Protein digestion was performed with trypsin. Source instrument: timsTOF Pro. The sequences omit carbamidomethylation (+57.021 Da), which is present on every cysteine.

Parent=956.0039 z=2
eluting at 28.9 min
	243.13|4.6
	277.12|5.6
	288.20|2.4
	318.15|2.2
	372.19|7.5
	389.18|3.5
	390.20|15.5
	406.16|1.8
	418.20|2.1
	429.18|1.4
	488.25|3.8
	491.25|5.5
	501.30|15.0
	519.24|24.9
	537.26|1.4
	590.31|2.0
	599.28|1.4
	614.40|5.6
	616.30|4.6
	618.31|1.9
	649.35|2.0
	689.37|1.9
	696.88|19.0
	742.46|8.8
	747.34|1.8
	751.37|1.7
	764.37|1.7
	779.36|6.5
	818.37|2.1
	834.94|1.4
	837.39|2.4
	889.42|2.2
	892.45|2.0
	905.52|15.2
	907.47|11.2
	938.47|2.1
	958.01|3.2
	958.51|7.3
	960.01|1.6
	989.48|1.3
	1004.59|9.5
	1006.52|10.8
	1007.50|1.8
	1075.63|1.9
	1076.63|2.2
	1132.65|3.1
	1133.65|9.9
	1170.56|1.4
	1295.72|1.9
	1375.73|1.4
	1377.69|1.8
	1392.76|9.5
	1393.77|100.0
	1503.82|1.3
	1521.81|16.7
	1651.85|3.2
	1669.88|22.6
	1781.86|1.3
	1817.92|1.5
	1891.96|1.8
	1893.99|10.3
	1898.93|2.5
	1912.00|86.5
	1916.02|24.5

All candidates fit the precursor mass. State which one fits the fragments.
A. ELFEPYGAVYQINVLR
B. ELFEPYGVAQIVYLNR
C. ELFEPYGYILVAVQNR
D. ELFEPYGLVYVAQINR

Answer: A

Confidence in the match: high
Annotation:
y2: 288.20
y5: 614.40
y6: 742.46
y7: 905.52
y8: 1004.59
y9: 1075.63
y10: 1132.65
y11: 1295.72
y12: 1392.76
y12 2+: 696.88
y13: 1521.81
y14 2+: 834.94
b2: 243.13
b3: 390.20
b4: 519.24
b6: 779.36
y12-NH3: 1375.73
y14-NH3: 1651.85
b3-H2O: 372.19
b7-H2O: 818.37
a4: 491.25
a6: 751.37
internal PYG: 318.15
internal PYGA: 389.18
internal PYGAV: 488.25
y9 isotope: 1076.63